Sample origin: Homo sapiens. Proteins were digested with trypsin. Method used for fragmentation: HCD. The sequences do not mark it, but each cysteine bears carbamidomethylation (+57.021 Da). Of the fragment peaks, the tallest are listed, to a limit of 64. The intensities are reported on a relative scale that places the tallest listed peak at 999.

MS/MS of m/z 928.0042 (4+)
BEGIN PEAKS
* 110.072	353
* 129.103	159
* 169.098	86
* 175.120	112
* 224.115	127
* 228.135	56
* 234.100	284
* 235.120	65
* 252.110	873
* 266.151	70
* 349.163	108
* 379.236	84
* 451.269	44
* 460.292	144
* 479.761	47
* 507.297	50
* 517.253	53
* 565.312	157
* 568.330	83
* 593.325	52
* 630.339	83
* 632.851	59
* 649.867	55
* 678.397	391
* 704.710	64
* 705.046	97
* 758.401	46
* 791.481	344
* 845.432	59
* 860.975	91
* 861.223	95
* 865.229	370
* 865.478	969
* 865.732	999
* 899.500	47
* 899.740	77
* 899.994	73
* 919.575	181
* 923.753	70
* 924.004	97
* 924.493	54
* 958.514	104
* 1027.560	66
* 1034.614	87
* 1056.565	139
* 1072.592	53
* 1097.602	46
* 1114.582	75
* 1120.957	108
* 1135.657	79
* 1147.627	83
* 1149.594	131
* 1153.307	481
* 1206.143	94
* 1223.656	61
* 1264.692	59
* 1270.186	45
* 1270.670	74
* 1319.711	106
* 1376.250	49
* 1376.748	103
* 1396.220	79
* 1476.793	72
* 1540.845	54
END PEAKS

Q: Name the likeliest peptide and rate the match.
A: GGHPPAIQSLINLLADNRYLTAEETDKIINYLR
Conf.: firm

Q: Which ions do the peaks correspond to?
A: imm(H) 110.072, PA internal 169.098, y1 175.120, a3 224.115, IN internal 228.135, b3-H2O 234.100, HP internal 235.120, b3 252.110, PPA internal 266.151, b4 349.163, PPAI internal 379.236, y3 451.269, y7 2+ 460.292, b10 2+ 479.761, PPAIQ internal 507.297, b6 517.253, y4 565.312, y9 2+ 568.330, b12 2+ 593.325, b7 630.339, y10 2+ 632.851, b13 2+ 649.867, y5 678.397, y17 3+ 704.710, y17 3+ 13C 705.046, b8 758.401, y6 791.481, b9 845.432, y30 4+ 865.229, y30 4+ 13C 865.478, y30 4+ 13C2 865.732, y7 919.575, p-NH3 4+ 923.753, p-NH3 4+ 13C 924.004, b10 958.514, y8 1034.614, y17 2+ 1056.565, b20 2+ 1072.592, y29 3+ 1120.957, y9 1135.657, y19 2+ 1149.594, y30 3+ 1153.307, y20 2+ 1206.143, y10 1264.692, y22 2+ 1319.711, y23 2+ 1376.250, y23 2+ 13C 1376.748